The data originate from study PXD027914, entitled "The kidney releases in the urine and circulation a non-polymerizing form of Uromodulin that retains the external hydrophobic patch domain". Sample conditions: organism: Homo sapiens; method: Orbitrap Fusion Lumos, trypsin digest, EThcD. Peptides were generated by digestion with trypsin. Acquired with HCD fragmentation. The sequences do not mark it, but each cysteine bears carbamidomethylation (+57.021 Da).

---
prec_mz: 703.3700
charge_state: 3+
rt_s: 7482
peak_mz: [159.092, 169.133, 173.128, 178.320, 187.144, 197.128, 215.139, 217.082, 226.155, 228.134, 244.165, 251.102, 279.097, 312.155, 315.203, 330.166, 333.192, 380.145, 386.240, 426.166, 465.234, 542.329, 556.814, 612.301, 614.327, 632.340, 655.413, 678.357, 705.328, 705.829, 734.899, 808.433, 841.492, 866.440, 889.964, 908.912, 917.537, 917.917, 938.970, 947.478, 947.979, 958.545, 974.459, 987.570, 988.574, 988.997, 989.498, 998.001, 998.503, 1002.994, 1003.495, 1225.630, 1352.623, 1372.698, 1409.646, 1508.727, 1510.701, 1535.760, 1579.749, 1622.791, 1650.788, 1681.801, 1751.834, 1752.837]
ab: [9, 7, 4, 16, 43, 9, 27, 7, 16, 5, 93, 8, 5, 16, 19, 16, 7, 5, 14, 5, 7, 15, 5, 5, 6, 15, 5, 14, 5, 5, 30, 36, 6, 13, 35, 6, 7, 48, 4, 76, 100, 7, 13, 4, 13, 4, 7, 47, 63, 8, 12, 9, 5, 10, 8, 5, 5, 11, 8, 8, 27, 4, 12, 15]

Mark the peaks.
- 159.092: immonium W
- 187.144: a2
- 197.128: b2-18
- 215.139: b2
- 217.082: TD internal
- 226.155: y2-18
- 228.134: GVA internal
- 244.165: y2
- 251.102: DY-28 internal
- 279.097: DY internal
- 312.155: b3-18
- 315.203: y3
- 330.166: b3
- 380.145: TDY internal
- 386.240: y4
- 426.166: DYF internal
- 542.329: y6
- 556.814: y10^2+
- 614.327: y11^2+
- 655.413: y7
- 678.357: y12^2+
- 734.899: y13^2+
- 808.433: y14^2+
- 841.492: y8
- 889.964: y15^2+
- 938.970: y16-17^2+
- 947.478: y16^2+
- 947.979: y16^2+ 13C
- 988.997: y17-18^2+
- 989.498: y17-18^2+ 13C
- 998.001: y17^2+
- 998.503: y17^2+ 13C

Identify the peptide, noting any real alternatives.
LTDYFLQDRDWLGVAAPK (confidence 0.90)

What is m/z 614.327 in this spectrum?
That peak, m/z 614.327, is y11^2+: the last 11 residues (DRDWLGVAAPK), charge 2+.

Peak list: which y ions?
y2, y3, y4, y6, y7, y8, y10, y11, y12, y13, y14, y15, y16 and y17.